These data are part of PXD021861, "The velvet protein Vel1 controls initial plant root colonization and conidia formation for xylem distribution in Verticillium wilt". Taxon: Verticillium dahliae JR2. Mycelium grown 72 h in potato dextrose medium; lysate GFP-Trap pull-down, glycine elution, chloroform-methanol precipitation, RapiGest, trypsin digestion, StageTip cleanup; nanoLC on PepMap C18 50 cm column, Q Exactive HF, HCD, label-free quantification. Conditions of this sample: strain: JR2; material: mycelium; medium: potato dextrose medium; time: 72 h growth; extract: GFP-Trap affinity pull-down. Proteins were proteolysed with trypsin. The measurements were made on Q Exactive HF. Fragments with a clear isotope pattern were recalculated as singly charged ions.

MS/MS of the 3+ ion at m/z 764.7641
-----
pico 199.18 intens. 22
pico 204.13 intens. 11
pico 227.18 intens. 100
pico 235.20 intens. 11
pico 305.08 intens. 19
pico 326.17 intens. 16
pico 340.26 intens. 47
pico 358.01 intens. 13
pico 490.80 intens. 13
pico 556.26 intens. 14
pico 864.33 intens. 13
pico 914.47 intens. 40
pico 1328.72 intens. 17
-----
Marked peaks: 227.18 is b2 | 340.26 is b3 | 914.47 is y7 | 199.18 is a2 | 326.17 is internal IPD | 556.26 is internal PDITE
Best hit: LLLIPDITELTGVQEFYVTK (toss-up)
Precursor neutral mass: 2291.270 Da